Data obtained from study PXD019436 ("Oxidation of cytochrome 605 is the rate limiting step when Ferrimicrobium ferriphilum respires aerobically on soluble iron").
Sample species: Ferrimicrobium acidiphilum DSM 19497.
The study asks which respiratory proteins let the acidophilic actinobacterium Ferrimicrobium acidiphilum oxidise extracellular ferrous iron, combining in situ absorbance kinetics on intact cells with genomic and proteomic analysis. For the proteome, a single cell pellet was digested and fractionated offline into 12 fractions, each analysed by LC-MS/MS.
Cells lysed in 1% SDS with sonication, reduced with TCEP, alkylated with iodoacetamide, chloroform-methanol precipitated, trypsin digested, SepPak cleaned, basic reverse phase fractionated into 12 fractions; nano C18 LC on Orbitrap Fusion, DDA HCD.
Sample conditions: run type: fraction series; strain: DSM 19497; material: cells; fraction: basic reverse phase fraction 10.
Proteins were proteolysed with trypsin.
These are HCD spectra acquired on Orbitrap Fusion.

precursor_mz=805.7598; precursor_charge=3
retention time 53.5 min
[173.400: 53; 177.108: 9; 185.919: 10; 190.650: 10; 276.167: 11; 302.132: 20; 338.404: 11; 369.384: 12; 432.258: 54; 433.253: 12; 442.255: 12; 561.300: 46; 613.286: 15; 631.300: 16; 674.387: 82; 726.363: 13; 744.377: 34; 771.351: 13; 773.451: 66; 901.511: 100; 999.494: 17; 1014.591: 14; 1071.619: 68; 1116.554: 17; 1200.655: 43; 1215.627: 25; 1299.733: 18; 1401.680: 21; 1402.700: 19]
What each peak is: 276.167 [y2], 302.132 [b3], 432.258 [y4], 442.255 [y8-H2O²⁺], 561.300 [y5], 613.286 [b6-H2O], 631.300 [b6], 674.387 [y6], 726.363 [b7-H2O], 744.377 [b7], 773.451 [y7], 901.511 [y8], 1014.591 [y9], 1071.619 [y10], 1116.554 [b11], 1200.655 [y11], 1215.627 [b12], 1299.733 [y12], 1401.680 [b14]
Putative peptide: AETLSEIGSQ(+0.98)VVEGIQVIEGVTR
Estimated confidence: strong
Calculated monoisotopic mass: 2414.2540 Da | Explained intensity: 80% | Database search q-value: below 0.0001 | Protein's organism: Ferrimicrobium acidiphilum | Residues whose order the peaks leave open: A1-T3, L4-E6, G8-V11, G20-V21, T22-R23